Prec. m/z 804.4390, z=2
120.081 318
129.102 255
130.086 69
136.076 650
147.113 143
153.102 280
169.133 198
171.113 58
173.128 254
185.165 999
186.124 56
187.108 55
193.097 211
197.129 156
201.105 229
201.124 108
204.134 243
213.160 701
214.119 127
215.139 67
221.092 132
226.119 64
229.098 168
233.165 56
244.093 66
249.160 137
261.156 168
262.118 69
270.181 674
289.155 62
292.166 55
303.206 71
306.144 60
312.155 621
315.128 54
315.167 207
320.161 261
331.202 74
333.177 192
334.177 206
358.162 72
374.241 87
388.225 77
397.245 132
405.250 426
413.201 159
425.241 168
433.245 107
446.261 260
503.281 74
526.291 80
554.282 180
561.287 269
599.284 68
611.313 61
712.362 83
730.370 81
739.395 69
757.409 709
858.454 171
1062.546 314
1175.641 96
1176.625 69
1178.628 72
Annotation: y1 at 147.113, y2 at 204.134, y3 at 333.177, y4 at 446.261, y5 at 561.287, y7 at 757.409, y8 at 858.454, y10 at 1062.546, y11 at 1175.641, b2 at 213.160, b3 at 270.181, b4 at 433.245, y1-H2O at 129.102, y1-NH3 at 130.086, y2-H2O at 186.124, y2-NH3 at 187.108, y3-H2O at 315.167, y7-H2O at 739.395, a2 at 185.165, a4 at 405.250, PV-CO internal at 169.133, IG internal at 171.113, GY-CO internal at 193.097, PV internal at 197.129, GY internal at 221.092, GFT internal at 306.144, PVD internal at 312.155, VGY internal at 320.161, GYI internal at 334.177, DIE internal at 358.162, TPVD internal at 413.201, PVDI internal at 425.241, PVDIE internal at 554.282, Imm-F at 120.081, Imm-Y at 136.076
Suggested sequence: IVGYIGFTPVDIEGK (very high, 99%)
Molecular formula: C76H118N16O22 | Theoretical neutral mass: 1606.8607 Da | Mass error: +1.7 ppm | Intensity explained: 76% | Bond coverage: 11 of 14 | From protein: Acetyltransferase (PMI3444, B4F2L1) | Protein's organism: Proteus mirabilis

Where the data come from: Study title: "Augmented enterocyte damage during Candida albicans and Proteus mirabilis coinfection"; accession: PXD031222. Species listed for the study: Candida albicans and Proteus mirabilis HI4320. The sample: strain: HI4320; medium: KBM cell culture medium; treatment: none (unconditioned medium); time: 5 h. The digest was prepared with trypsin. Mass spectrometer used: Q Exactive HF.